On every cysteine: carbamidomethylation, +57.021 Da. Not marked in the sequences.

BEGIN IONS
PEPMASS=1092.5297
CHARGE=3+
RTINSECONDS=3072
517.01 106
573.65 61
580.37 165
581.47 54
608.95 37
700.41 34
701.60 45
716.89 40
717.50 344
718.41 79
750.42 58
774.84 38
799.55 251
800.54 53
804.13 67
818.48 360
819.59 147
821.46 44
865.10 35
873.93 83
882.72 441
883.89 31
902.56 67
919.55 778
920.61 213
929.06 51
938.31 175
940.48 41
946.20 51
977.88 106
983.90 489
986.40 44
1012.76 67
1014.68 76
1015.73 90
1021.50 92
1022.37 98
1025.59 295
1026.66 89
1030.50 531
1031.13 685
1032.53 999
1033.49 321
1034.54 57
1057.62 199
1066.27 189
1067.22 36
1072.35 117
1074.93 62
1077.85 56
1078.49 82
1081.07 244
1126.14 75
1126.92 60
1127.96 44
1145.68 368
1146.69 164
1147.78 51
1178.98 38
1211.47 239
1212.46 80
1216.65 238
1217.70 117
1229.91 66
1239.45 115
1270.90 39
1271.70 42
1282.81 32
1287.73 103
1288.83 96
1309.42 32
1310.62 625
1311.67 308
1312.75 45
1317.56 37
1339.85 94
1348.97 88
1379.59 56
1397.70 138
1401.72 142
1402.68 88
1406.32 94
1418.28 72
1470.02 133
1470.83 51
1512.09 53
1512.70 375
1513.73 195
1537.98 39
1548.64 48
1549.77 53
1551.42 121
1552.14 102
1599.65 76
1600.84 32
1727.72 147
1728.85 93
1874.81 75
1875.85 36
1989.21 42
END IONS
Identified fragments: 517.01: y(8)²⁺ | 580.37: y(4) | 581.47: y(4) iso1 | 608.95: y(10)²⁺ | 700.41: y(5)-NH3 | 701.60: y(12)²⁺ | 717.50: y(5) | 718.41: y(5) iso1 | 799.55: b(7) | 818.48: y(6) | 819.59: y(6) iso1 | 882.72: y(15)²⁺ | 902.56: y(7)-NH3 | 919.55: y(7) | 920.61: y(7) iso1 | 938.31: b(16)²⁺ | 983.90: y(17)²⁺ or y(25)³⁺ | 1014.68: y(8)-H2O | 1021.50: b(18)-H2O²⁺ | 1025.59: b(9) | 1026.66: b(9) iso1 | 1030.50: b(18)²⁺ | 1032.53: y(8) | 1033.49: y(8) iso1 | 1066.27: b(19)²⁺ | 1126.14: y(19)²⁺ | 1145.68: y(9) | 1146.69: y(9) iso1 | 1211.47: b(10) | 1212.46: b(10) iso1 | 1216.65: y(10) | 1217.70: y(10) iso1 | 1229.91: b(22)²⁺ | 1239.45: y(21)²⁺ | 1287.73: y(11) | 1288.83: y(11) iso1 | 1310.62: b(11) | 1311.67: b(11) iso1 | 1317.56: y(22)²⁺ | 1339.85: b(24)-H2O²⁺ | 1348.97: b(24)²⁺ | 1397.70: b(12) | 1401.72: y(12) | 1402.68: y(12) iso1 | 1418.28: y(24)²⁺ | 1470.02: b(26)²⁺ | 1512.70: b(13) | 1513.73: b(13) iso1 | 1551.42: b(27)²⁺ | 1599.65: b(14) | 1600.84: b(14) iso1 | 1727.72: b(15) | 1728.85: b(15) iso1 | 1874.81: b(16) | 1875.85: b(16) iso1
Top hit: [Gln->pyro-Glu]-QTDITTRPEWVSDSQFNAAILTTHNQYR (almost certain, 99%)
Precursor error: +0.9 ppm; Share of listed intensity explained: 76%; Neutral mass: 3274.567 Da

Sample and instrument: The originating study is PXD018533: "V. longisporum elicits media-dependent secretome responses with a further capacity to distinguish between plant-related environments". Sampled organism(s): Verticillium longisporum. Sample details: strain: Vl43; material: culture supernatant (exoproteome); medium: simulated xylem medium; time: 4 days in test medium after 4 days pre-culture. Proteins were subjected to digestion with trypsin. Acquisition details: instrument LTQ Orbitrap Velos, fragmentation CID. Fragment tolerance: 0.5 m/z.